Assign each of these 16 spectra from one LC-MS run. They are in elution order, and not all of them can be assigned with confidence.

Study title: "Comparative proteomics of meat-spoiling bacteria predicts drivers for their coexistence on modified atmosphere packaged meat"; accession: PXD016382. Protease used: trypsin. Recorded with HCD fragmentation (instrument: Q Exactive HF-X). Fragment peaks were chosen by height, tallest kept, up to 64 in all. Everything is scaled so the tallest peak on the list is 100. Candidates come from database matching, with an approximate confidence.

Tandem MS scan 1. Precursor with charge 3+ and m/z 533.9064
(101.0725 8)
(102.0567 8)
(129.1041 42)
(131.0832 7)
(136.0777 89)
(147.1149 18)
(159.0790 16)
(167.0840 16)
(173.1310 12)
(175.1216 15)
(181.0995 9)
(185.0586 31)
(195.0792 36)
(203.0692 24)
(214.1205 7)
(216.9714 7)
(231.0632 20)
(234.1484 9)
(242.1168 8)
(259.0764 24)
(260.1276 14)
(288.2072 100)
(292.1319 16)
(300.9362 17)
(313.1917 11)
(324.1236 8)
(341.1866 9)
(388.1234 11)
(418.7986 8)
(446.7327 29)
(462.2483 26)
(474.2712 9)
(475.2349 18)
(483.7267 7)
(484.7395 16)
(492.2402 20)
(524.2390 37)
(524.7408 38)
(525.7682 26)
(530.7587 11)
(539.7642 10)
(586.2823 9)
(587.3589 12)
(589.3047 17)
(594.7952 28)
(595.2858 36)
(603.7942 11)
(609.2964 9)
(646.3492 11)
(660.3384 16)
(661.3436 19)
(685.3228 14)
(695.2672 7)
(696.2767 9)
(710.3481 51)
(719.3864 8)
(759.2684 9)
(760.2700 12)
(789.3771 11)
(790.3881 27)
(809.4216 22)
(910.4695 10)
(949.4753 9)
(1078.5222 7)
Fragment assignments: y1+ = 147.1149, y2+ = 234.1484, y4+ = 462.2483, y6+ = 719.3864, y8+ = 949.4753, y8++ = 475.2349, y9+ = 1078.5222, y9++ = 539.7642, y10++ = 603.7942, y11++ = 685.3228, b2+ = 231.0632, y1-H2O+ = 129.1041, y9-H2O++ = 530.7587, y10-H2O++ = 594.7952, y10-NH3++ = 595.2858, a2+ = 203.0692, imm. Q = 101.0725, imm. E = 102.0567, imm. Y = 136.0777
Ranking:
* DDYQETEEKPMSK: 0.99
Further peaks fit a co-eluting peptide: TGTVTM(+15.99)DVTK/2 at m/z 534.77, with b2+ = 159.0790, b3+ = 260.1276, y5+ = 609.2964, y6+ = 710.3481, y7+ = 809.4216, y8+ = 910.4695

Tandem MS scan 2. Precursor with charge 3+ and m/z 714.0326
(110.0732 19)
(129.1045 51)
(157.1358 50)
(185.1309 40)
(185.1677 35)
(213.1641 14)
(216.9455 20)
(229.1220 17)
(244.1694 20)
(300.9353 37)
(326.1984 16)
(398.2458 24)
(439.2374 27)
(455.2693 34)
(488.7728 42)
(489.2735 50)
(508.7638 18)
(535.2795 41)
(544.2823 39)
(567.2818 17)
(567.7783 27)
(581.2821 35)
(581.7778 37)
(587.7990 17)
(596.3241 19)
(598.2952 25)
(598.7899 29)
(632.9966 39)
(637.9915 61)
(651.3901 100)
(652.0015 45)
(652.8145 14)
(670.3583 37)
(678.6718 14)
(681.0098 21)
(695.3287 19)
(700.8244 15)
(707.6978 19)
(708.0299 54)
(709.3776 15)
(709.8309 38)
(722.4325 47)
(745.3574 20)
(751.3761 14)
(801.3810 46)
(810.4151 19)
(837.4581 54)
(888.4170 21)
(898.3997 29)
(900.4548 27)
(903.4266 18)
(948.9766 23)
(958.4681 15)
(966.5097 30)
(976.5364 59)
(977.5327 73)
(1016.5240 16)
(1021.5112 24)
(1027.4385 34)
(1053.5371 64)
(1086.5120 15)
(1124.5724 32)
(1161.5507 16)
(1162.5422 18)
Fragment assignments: y2+ = 244.1694, y4+ = 398.2458, y5+ = 455.2693, y7+ = 651.3901, y7++ = 326.1984, y8+ = 722.4325, y9+ = 837.4581, y10+ = 966.5097, y11+ = 1053.5371, y12+ = 1124.5724, y14++ = 670.3583, y19+++ = 637.9915, b2+ = 229.1220, b7+ = 801.3810, b8+ = 888.4170, b9+ = 1016.5240, b9++ = 508.7638, b10++ = 544.2823, b11++ = 587.7990, b13++ = 709.8309, b14++ = 745.3574, b19++ = 948.9766, y1-H2O+ = 129.1045, b10-H2O++ = 535.2795, b13-H2O++ = 700.8244, precursor-H2O+++ = 708.0299
Ranking:
* IDSVRDDSKASEDAPVGPGPK: 0.99

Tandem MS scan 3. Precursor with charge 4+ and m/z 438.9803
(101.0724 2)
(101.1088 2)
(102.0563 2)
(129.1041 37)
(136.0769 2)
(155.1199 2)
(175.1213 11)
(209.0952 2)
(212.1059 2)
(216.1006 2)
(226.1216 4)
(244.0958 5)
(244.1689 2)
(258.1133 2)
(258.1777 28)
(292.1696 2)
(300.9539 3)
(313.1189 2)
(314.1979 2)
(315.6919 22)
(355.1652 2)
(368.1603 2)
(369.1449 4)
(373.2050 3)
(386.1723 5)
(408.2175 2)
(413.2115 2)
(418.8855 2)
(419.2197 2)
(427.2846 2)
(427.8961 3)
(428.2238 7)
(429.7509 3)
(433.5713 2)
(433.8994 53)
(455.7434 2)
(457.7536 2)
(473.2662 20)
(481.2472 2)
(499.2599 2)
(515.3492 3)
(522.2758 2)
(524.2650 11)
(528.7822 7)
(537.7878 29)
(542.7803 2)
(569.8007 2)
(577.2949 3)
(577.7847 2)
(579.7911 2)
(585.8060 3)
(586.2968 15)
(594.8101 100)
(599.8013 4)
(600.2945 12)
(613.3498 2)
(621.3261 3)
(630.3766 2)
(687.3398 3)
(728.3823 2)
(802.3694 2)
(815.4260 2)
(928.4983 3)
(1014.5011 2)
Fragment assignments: y1+ = 175.1213, y4+ = 524.2650, y6+ = 815.4260, y6++ = 408.2175, y7++ = 457.7536, y8++ = 522.2758, y10+++ = 418.8855, b2+ = 258.1133, b3+ = 386.1723, b4+ = 499.2599, b3-H2O+ = 368.1603, b3-NH3+ = 369.1449, b4-H2O+ = 481.2472, a1+ = 101.0724, imm. K = 101.1088, imm. E = 102.0563, imm. Y = 136.0769, y10+++ isotope = 419.2197
Ranking:
* QEQIPNEVYKPHDR: 0.90
Further peaks fit a co-eluting peptide: KNESLDDALRR/3 at m/z 439.58, with y4+ = 515.3492, y5+ = 630.3766, b6+ = 687.3398, b7+ = 802.3694

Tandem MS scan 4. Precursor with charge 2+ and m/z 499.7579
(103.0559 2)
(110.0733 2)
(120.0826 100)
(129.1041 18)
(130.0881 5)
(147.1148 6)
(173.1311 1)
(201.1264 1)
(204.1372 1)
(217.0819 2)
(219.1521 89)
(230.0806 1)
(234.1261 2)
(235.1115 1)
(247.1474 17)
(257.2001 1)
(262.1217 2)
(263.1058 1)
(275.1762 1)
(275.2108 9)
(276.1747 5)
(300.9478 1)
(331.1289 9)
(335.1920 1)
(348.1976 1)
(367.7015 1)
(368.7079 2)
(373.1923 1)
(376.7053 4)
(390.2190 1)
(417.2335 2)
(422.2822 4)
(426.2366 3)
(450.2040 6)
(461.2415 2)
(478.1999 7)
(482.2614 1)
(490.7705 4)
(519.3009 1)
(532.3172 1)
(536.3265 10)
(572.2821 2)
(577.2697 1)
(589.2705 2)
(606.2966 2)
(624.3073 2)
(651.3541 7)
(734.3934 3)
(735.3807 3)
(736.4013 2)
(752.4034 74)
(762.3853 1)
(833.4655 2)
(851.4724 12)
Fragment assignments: y1+ = 147.1148, y2+ = 204.1372, y3+ = 275.1762, y5+ = 461.2415, y7+ = 736.4013, y7++ = 368.7079, b2+ = 263.1058, y1-H2O+ = 129.1041, y1-NH3+ = 130.0881, a2+ = 235.1115, imm. F = 120.0826
Ranking:
* FDFKGEAGK: 0.98
Further peaks fit a co-eluting peptide: FVTDNFKK/2 at m/z 499.78, with b2+ = 247.1474, y2+ = 275.2108, b3+ = 348.1976, y3+ = 422.2822, y4+ = 536.3265, b5+ = 577.2697, y5+ = 651.3541, y6+ = 752.4034, y7+ = 851.4724

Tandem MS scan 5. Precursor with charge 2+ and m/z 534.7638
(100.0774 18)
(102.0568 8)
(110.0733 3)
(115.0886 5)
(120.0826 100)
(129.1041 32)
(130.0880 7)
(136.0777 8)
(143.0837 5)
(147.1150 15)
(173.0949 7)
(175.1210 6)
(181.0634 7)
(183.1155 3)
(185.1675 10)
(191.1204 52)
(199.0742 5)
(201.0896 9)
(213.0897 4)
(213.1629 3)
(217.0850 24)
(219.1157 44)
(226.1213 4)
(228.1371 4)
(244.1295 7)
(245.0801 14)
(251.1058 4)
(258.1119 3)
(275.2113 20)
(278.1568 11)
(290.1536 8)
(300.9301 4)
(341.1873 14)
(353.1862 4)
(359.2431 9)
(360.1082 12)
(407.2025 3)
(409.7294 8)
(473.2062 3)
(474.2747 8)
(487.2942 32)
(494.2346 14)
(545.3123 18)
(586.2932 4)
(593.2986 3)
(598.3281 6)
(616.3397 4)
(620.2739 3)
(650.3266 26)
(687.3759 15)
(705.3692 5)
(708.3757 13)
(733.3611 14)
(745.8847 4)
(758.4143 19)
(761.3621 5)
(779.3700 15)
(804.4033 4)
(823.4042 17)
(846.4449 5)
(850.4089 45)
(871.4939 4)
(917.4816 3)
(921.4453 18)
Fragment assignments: y1+ = 147.1150, y2+ = 278.1568, y3+ = 407.2025, y4+ = 494.2346, y5+ = 593.2986, y6+ = 650.3266, y7+ = 779.3700, y8+ = 850.4089, y9+ = 921.4453, b2+ = 219.1157, b3+ = 290.1536, y1-H2O+ = 129.1041, y1-NH3+ = 130.0880, y7-H2O+ = 761.3621, a2+ = 191.1204, internal AA-CO = 115.0886, internal AA = 143.0837, internal AE-CO = 173.0949, internal SE-H2O = 199.0742, internal AE = 201.0896, internal SE = 217.0850, internal AEG = 258.1119, imm. E = 102.0568, imm. F = 120.0826
Ranking:
* FAAEGVSEMK: 0.99

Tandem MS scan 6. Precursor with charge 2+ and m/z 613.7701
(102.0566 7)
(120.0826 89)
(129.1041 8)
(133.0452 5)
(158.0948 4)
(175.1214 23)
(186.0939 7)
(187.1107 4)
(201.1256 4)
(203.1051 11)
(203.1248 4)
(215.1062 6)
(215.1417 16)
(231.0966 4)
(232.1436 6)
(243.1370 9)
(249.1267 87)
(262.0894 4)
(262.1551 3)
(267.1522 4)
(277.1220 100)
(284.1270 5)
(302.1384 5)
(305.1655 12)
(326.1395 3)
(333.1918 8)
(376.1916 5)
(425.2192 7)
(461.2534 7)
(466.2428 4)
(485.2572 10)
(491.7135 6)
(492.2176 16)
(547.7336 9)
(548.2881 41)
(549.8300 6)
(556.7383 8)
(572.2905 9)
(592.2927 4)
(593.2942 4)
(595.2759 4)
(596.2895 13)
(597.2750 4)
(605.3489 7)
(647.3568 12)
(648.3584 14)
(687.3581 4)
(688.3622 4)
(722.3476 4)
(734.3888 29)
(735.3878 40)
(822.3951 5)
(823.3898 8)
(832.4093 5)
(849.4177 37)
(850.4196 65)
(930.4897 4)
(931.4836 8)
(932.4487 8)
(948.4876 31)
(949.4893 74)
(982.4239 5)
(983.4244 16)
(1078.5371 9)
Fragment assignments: y1+ = 175.1214, y2+ = 262.1551, y3+ = 425.2192, y4+ = 572.2905, b2+ = 231.0966, y1-NH3+ = 158.0948, a2+ = 203.1051, imm. E = 102.0566, imm. F = 120.0826
Ranking:
* TENM(+15.99)YFYSR: 0.99

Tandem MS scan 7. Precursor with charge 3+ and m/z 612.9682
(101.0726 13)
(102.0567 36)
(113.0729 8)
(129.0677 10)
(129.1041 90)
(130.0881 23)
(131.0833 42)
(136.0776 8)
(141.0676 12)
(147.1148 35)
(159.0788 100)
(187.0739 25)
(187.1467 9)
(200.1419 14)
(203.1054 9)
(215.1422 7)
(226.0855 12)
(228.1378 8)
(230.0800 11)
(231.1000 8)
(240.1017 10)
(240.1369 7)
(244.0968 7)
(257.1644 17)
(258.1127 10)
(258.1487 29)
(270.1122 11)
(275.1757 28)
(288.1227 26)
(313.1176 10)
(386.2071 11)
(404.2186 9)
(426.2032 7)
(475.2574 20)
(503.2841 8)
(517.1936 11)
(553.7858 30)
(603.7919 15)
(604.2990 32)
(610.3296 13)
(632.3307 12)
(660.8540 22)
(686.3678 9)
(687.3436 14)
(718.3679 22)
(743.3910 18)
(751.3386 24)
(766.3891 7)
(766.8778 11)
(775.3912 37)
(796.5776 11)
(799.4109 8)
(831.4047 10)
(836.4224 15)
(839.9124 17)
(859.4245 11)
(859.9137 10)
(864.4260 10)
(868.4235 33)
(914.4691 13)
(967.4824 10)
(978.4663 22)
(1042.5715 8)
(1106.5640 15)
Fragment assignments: y1+ = 147.1148, y2+ = 275.1757, y3+ = 404.2186, y4+ = 475.2574, y5+ = 604.2990, y6+ = 751.3386, y7+ = 864.4260, y8+ = 978.4663, y9+ = 1106.5640, y9++ = 553.7858, y10++ = 610.3296, y11++ = 660.8540, y12++ = 718.3679, y13++ = 775.3912, y14++ = 839.9124, y15++ = 868.4235, b2+ = 159.0788, b3+ = 288.1227, b5+ = 517.1936, b8+ = 859.4245, y1-H2O+ = 129.1041, y1-NH3+ = 130.0881, y2-H2O+ = 257.1644, y2-NH3+ = 258.1487, y3-H2O+ = 386.2071, y6-CH4SO+ = 687.3436, y8-CH4SO+ = 914.4691, y9-CH4SO+ = 1042.5715, y12-CH4SO++ = 686.3678, y13-CH4SO++ = 743.3910, y13-H2O++ = 766.3891, y13-NH3++ = 766.8778, y14-NH3++ = 831.4047, y15-CH4SO++ = 836.4224, y15-NH3++ = 859.9137, b2-H2O+ = 141.0676, b3-H2O+ = 270.1122, a2+ = 131.0833, internal GE = 187.0739, internal TI-CO = 187.1467, internal NL-CO = 200.1419, internal TI = 215.1422, internal EN-H2O = 226.0855, internal NL = 228.1378, internal ND = 230.0800, internal EQ-H2O = 240.1017, internal EN = 244.0968, internal EQ = 258.1127, imm. Q = 101.0726, imm. E = 102.0567
Ranking:
* TGENDTIKNLM(+15.99)EAEQK: 0.99

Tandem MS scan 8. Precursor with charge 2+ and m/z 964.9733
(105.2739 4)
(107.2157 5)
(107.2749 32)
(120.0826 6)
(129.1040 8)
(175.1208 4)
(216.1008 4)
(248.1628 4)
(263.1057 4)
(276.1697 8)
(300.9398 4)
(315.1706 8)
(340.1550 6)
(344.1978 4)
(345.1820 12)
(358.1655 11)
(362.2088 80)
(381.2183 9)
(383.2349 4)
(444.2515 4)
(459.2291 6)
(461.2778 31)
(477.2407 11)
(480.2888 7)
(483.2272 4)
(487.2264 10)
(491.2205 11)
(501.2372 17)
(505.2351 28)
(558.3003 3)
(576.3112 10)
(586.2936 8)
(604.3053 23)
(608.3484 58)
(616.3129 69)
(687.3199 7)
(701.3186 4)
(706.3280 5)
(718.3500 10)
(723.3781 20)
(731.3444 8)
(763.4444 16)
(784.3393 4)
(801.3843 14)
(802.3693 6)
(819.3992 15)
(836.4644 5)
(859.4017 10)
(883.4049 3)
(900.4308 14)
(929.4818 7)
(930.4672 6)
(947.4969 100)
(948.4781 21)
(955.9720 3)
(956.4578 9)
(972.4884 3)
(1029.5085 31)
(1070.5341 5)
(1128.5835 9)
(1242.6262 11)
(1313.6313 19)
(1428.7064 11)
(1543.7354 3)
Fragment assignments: y1+ = 175.1208, y2+ = 276.1697, y5+ = 616.3129, y6+ = 731.3444, y7+ = 859.4017, y8+ = 972.4884, y9+ = 1029.5085, y10+ = 1128.5835, y11+ = 1242.6262, y12+ = 1428.7064, y13+ = 1543.7354, b3+ = 315.1706, b5+ = 501.2372, b6+ = 687.3199, b8+ = 900.4308, b10+ = 1070.5341, b12+ = 1313.6313, b5-H2O+ = 483.2272, b7-NH3+ = 784.3393, b8-NH3+ = 883.4049, precursor-H2O++ = 955.9720, precursor-NH3++ = 956.4578
Ranking:
* KADADWNVGIQDPNETR: 0.99

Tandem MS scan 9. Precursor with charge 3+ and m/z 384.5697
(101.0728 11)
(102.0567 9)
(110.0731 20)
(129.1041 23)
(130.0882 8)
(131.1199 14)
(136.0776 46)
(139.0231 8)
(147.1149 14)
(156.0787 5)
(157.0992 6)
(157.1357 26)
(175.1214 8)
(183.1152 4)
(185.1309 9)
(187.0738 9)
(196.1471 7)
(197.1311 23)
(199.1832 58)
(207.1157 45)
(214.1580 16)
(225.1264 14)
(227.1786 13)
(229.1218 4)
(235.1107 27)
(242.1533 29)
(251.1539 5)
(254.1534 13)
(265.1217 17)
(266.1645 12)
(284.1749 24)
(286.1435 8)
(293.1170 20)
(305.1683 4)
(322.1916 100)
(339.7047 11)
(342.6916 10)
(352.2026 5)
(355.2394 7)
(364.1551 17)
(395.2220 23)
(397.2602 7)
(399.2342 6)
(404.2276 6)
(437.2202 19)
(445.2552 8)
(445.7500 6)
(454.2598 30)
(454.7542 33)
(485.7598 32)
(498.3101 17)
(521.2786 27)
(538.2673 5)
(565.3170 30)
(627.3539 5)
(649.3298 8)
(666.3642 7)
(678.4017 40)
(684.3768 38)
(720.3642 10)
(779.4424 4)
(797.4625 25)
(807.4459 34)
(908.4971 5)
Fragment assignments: y1+ = 147.1149, y2+ = 284.1749, y3+ = 397.2602, y4+ = 498.3101, y5+ = 627.3539, y6+ = 684.3768, y6++ = 342.6916, y7+ = 797.4625, y7++ = 399.2342, b2+ = 227.1786, b3+ = 355.2394, y1-H2O+ = 129.1041, y1-NH3+ = 130.0882, y2-H2O+ = 266.1645, y6-H2O+ = 666.3642, y8-NH3+ = 908.4971, y8-H2O++ = 454.2598, y8-NH3++ = 454.7542, a2+ = 199.1832, internal TLH = 352.2026, imm. Q = 101.0728, imm. E = 102.0567, imm. H = 110.0731
Ranking:
* LLQLGETLHK: 0.99
Further peaks fit a co-eluting peptide: LAYEIKDFR/3 at m/z 385.55, with y1+ = 175.1214, b2+ = 185.1309, y2+ = 322.1916, y3+ = 437.2202, y4+ = 565.3170, y5+ = 678.4017, y6+ = 807.4459

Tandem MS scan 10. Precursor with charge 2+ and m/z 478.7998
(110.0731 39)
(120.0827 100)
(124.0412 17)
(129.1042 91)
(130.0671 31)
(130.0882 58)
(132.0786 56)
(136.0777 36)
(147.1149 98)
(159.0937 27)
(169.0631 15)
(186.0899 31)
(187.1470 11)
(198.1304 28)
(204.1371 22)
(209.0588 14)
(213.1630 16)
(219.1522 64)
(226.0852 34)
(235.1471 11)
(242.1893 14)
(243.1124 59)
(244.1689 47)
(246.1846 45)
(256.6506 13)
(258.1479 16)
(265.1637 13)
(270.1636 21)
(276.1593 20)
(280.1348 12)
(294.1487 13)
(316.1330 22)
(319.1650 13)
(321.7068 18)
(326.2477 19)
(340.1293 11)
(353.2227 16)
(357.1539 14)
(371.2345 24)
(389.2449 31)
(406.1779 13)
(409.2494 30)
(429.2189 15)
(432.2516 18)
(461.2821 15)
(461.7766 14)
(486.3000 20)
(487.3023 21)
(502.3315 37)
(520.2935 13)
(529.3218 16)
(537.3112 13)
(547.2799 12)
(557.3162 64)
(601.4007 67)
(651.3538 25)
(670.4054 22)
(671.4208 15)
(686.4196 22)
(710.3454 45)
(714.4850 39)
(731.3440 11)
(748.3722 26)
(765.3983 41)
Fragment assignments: y1+ = 147.1149, y2+ = 276.1593, y3+ = 389.2449, y4+ = 502.3315, y5+ = 601.4007, y6+ = 714.4850, b2+ = 243.1124, y1-H2O+ = 129.1042, y1-NH3+ = 130.0882, y2-H2O+ = 258.1479, y3-H2O+ = 371.2345, b2-NH3+ = 226.0852, internal IVL = 326.2477
Ranking:
* NQIVLLEK: 0.99
Further peaks fit a co-eluting peptide: KLEWINNQYVK/3 at m/z 478.94, with b2+ = 242.1893, y2+ = 246.1846, y3+ = 409.2494, y4+ = 537.3112, b4+ = 557.3162, y5+ = 651.3538, b5+ = 670.4054, y6+ = 765.3983

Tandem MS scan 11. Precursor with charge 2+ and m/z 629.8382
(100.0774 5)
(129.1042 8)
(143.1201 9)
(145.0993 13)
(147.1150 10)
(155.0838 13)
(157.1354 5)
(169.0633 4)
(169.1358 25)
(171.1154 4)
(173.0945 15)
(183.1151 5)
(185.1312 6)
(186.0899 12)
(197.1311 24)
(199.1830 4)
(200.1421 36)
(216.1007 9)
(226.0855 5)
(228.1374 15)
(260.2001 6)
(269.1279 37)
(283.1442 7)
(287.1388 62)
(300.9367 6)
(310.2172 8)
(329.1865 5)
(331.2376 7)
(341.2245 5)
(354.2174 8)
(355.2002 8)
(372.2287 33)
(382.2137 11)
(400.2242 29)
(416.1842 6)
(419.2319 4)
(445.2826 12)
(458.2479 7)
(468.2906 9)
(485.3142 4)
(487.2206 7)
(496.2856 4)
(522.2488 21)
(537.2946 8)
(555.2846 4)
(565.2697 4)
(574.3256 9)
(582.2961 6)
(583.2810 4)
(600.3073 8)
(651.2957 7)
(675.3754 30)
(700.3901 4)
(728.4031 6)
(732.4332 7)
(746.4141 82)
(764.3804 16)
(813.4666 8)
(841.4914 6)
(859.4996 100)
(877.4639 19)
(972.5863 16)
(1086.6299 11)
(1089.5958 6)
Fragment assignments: y1+ = 147.1150, y4+ = 522.2488, y5+ = 651.2957, y6+ = 764.3804, y7+ = 877.4639, y9++ = 537.2946, b2+ = 186.0899, b3+ = 283.1442, b4+ = 382.2137, y1-H2O+ = 129.1042, y4-CH4SO+ = 458.2479, y7-CH4SO+ = 813.4666, b2-NH3+ = 169.0633, a4+ = 354.2174
Ranking:
* ANPVILEPMM(+15.99)K: 0.50
* ANPVILEPM(+15.99)MK: 0.40
Further peaks fit a co-eluting peptide: ATNILATENALK/2 at m/z 629.86, with b2+ = 173.0945, y2+ = 260.2001, b3+ = 287.1388, y3+ = 331.2376, b4+ = 400.2242, y4+ = 445.2826, y5+ = 574.3256, y6+ = 675.3754, y7+ = 746.4141, y8+ = 859.4996, y9+ = 972.5863, y10+ = 1086.6299

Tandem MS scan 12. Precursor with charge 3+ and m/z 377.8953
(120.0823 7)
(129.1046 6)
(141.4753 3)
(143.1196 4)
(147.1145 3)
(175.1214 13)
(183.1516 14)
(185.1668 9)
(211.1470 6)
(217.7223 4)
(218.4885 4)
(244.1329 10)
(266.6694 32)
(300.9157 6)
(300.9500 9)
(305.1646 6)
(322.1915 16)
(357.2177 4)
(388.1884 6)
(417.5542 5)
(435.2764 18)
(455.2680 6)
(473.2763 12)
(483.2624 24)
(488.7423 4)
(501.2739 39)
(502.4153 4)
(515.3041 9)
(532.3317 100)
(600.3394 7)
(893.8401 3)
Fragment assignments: y1+ = 175.1214, y2+ = 322.1915, y3+ = 435.2764, y4+ = 532.3317, y4++ = 266.6694, b2+ = 244.1329, b4+ = 388.1884, b5+ = 501.2739, b6+ = 600.3394, y2-NH3+ = 305.1646, y4-NH3+ = 515.3041, b5-H2O+ = 483.2624, a5+ = 473.2763, internal PI-CO = 183.1516, internal PI = 211.1470, internal GSIV = 357.2177, imm. F = 120.0823
Ranking:
* KDGSIVPIFR: 0.99

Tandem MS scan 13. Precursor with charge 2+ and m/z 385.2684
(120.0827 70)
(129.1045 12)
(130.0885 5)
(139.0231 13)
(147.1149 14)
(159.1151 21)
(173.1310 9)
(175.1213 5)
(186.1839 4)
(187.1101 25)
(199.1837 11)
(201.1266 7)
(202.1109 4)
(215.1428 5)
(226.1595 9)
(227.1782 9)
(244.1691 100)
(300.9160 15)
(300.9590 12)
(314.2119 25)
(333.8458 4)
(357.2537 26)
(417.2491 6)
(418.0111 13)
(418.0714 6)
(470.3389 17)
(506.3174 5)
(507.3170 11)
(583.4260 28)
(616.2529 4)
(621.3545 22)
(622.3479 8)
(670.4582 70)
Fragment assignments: y1+ = 147.1149, y2+ = 244.1691, y3+ = 357.2537, y4+ = 470.3389, y5+ = 583.4260, y6+ = 670.4582, b2+ = 187.1101, y1-H2O+ = 129.1045, y1-NH3+ = 130.0885, y2-H2O+ = 226.1595, a2+ = 159.1151, internal SL-CO = 173.1310, internal LI-CO = 199.1837, internal SL = 201.1266, internal LI = 227.1782, internal SLI = 314.2119
Ranking:
* VSLILPK: 0.99

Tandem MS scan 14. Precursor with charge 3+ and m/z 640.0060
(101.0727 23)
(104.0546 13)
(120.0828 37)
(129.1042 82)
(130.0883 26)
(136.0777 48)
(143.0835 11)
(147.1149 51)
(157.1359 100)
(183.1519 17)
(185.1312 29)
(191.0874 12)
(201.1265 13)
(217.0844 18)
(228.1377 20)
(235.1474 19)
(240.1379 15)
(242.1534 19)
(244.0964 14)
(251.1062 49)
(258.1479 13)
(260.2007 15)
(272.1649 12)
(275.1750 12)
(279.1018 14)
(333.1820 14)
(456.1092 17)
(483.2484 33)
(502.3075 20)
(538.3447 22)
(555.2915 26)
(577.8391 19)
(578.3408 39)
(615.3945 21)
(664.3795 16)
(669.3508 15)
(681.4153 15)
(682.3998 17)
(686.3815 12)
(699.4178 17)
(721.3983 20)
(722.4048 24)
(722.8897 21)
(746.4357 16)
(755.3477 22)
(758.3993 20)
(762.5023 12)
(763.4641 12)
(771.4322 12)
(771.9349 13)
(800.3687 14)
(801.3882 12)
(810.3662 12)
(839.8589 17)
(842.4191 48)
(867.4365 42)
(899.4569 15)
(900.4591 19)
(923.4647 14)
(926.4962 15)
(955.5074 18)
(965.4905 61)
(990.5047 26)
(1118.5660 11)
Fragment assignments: y1+ = 147.1149, y2+ = 260.2007, y8+ = 926.4962, y13++ = 758.3993, y15++ = 867.4365, b2+ = 185.1312, b3+ = 272.1649, y1-H2O+ = 129.1042, y1-NH3+ = 130.0883, a2+ = 157.1359, imm. Q = 101.0727, imm. M = 104.0546, imm. F = 120.0828, imm. Y = 136.0777
Ranking:
* AISMAFDKQSYSDTILK: 0.90
Further peaks fit a co-eluting peptide: QKELTVVQDEMLNIQK/3 at m/z 639.35, with y2+ = 275.1750, y4+ = 502.3075, y5+ = 615.3945, b6+ = 699.4178, y6+ = 746.4357, y8+ = 990.5047, y9+ = 1118.5660

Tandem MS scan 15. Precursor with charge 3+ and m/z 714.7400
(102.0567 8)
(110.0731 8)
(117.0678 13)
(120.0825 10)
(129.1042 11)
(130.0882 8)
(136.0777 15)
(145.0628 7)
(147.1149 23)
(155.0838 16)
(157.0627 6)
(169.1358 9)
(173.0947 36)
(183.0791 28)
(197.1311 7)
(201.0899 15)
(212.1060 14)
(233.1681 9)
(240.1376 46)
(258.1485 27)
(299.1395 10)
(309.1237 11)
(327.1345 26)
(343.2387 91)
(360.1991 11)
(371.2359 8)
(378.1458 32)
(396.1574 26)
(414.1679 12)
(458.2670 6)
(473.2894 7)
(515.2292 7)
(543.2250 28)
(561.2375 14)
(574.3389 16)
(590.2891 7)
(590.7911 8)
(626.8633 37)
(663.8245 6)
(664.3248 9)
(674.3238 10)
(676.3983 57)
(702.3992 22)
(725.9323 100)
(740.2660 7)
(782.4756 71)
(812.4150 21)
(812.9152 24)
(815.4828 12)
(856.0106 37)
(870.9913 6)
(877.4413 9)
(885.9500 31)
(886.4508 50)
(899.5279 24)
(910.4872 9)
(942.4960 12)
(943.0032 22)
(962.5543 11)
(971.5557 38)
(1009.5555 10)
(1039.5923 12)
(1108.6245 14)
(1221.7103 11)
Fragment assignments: y1+ = 147.1149, y3+ = 343.2387, y4+ = 458.2670, y10+ = 1039.5923, y12++ = 626.8633, y13++ = 676.3983, y14++ = 725.9323, y15++ = 782.4756, y16++ = 856.0106, y17++ = 899.5279, y19++ = 971.5557, b2+ = 201.0899, y1-H2O+ = 129.1042, y1-NH3+ = 130.0882, y19-H2O++ = 962.5543, b2-H2O+ = 183.0791, b4-H2O+ = 327.1345, b5-H2O+ = 414.1679, b6-H2O+ = 561.2375, b7-H2O+ = 674.3238, a1+ = 102.0567, a2+ = 173.0947, internal PV-CO = 169.1358, internal PV = 197.1311, imm. F = 120.0825
Ranking:
* EAGSSFIVVGRPITQAADPVK: 0.90
Further peaks fit a co-eluting peptide: GSLLFGSHDHQFIQTIANR/3 at m/z 714.38, with b2+ = 145.0628, b3+ = 258.1485, b4+ = 371.2359, y4+ = 473.2894, y5+ = 574.3389, y6+ = 702.3992, y7+ = 815.4828

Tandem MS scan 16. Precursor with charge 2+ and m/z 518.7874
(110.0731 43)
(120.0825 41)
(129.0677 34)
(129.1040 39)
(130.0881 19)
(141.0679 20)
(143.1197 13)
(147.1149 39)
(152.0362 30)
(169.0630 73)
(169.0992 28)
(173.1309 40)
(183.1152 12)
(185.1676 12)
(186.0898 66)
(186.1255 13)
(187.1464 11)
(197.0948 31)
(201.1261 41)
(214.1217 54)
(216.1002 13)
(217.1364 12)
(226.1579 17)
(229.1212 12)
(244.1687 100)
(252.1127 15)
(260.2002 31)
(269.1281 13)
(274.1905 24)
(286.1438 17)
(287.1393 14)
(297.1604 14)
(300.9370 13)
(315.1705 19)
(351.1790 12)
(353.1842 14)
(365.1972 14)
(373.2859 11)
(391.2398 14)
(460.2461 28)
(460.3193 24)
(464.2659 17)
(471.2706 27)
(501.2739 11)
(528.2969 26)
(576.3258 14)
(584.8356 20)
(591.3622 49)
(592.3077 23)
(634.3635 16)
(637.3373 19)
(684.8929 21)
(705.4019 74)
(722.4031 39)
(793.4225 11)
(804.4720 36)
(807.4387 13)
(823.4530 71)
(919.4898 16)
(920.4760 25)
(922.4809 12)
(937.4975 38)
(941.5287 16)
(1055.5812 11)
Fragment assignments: y1+ = 147.1149, y2+ = 260.2002, y3+ = 373.2859, y4+ = 460.3193, y5+ = 591.3622, y6+ = 722.4031, y7+ = 823.4530, y8+ = 937.4975, b2+ = 214.1217, b3+ = 315.1705, y1-H2O+ = 129.1040, y1-NH3+ = 130.0881, y8-H2O+ = 919.4898, y8-NH3+ = 920.4760, y8-H2O++ = 460.2461, b2-NH3+ = 197.0948, b3-H2O+ = 297.1604, a2+ = 186.1255
Ranking:
* VNTMMSILK: 0.99
Further peaks fit a co-eluting peptide: GQTVINHVLSNFPK/3 at m/z 518.63, with b2+ = 186.0898, y2+ = 244.1687, b3+ = 287.1393, y3+ = 391.2398, y6+ = 705.4019, y7+ = 804.4720, y8+ = 941.5287, y9+ = 1055.5812